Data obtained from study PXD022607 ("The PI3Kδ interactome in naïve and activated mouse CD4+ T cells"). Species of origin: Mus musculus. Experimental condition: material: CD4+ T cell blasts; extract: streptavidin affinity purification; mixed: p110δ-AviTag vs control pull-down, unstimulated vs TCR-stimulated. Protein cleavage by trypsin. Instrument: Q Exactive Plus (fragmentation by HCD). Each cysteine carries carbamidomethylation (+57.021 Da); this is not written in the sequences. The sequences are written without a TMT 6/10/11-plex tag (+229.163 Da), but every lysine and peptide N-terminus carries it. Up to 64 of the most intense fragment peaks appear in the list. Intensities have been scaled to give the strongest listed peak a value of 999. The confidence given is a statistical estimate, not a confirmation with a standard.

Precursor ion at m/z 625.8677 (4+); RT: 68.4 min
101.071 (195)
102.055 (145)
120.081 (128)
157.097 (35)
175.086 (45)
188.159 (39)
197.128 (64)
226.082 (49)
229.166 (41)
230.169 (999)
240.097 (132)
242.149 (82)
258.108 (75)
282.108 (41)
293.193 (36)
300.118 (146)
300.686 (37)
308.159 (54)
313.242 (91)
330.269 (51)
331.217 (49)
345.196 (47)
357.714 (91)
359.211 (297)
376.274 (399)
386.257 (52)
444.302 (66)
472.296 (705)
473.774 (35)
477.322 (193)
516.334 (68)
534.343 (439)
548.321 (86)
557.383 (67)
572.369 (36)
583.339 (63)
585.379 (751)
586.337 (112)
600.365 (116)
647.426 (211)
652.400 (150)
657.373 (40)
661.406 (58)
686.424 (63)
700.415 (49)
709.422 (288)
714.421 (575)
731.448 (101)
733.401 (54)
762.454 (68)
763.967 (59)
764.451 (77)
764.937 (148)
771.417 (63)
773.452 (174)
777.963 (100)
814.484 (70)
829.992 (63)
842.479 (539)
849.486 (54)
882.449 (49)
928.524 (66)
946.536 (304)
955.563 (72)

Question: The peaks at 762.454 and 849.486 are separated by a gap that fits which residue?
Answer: The observed gap, 87.032, agrees with the residue mass of serine (S), 87.032.

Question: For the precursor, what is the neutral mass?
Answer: 2499.442 Da, the result of (m/z minus 1.00728) times 4.

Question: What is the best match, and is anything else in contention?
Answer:
1) ELIEQLQNKPSDLGTK	confident

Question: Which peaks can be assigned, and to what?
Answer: y1 = 376.27 | y2 = 477.32 | y3 = 534.34 | y4 = 647.43 | y5 = 762.45 | y6 = 849.49 | y7 = 946.54 | y7++ = 473.77 | y8++ = 652.40 | y9++ = 709.42 | y10++ = 773.45 | y11++ = 829.99 | b1 = 359.21 | b2 = 472.30 | b3 = 585.38 | b4 = 714.42 | b5 = 842.48 | b6 = 955.56 | b9++ = 777.96 | y3-H2O = 516.33 | y7-H2O = 928.52 | y9-H2O++ = 700.42 | y10-H2O++ = 764.45 | y10-NH3++ = 764.94 | a1 = 331.22 | a2 = 444.30 | a3 = 557.38 | a4 = 686.42 | a5 = 814.48 | internal EQ-H2O = 240.10 | internal QL = 242.15 | internal EQ = 258.11 | internal PSD-H2O = 282.11 | internal PSD = 300.12 | internal QNK = 600.37 | internal KPSD = 657.37 | Q immonium = 101.07 | E immonium = 102.06 | tag ion = 230.17

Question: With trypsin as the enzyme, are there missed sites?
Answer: No.

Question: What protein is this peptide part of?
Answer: Stress-induced-phosphoprotein 1 (Stip1, Q60864), residues 154 to 169.